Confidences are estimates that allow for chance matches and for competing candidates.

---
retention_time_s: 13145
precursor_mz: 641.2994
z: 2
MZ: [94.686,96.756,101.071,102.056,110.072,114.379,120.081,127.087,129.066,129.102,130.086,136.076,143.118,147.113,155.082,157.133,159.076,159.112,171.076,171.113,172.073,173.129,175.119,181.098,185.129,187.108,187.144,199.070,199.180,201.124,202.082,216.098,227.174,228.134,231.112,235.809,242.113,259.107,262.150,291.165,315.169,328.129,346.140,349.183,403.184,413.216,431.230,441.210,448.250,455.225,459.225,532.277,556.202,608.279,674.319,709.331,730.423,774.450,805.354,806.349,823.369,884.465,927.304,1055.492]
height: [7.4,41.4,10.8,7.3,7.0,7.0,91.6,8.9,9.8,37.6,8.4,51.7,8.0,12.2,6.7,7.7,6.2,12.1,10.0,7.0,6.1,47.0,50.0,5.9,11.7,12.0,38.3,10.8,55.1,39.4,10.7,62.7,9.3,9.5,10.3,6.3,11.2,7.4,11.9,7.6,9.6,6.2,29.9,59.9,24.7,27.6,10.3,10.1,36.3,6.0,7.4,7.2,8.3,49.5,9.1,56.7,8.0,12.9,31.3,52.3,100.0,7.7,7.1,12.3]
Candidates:
#1 (pyro)-QFSLNTC(cam)VSSR, 0.99
Modified residues: cyclisation to pyroglutamate on the N-terminus and carbamidomethylation on C7
Chemical formula: C53H84N16O19S
Explained intensity: 63%
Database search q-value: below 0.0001
Protein: FZ domain-containing protein (TRIADDRAFT_61336, B3SAP9)
Location: 153-163
Precursor neutral mass: 1280.584 Da
Fragment annotation: Imm-Q at 101.071; Imm-F at 120.081; int VS-CO at 159.112; int SL-CO at 173.129; y1+ at 175.119; int VS at 187.108; int SL at 201.124; int NT at 216.098; int LN at 228.134; a2+ at 231.112; b2+ at 259.107; y2+ at 262.150; int SLN at 315.169; b3-H2O+ at 328.129; b3+ at 346.140; y3+ at 349.183; y7-H2O++ at 403.184; y4-NH3+ at 431.230; b4-H2O+ at 441.210; y4+ at 448.250; b4+ at 459.225; y5+ at 608.279; b6+ at 674.319; y6+ at 709.331; y7-H2O+ at 805.354; y7-NH3+ at 806.349; y7+ at 823.369

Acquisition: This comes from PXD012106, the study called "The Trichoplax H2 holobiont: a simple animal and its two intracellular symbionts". Species: Trichoplax sp. H2. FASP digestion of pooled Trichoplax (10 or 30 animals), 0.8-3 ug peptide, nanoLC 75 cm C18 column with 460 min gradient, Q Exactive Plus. Recorded for this sample: material: whole animals. Protease: trypsin. The spectra were recorded with HCD fragmentation.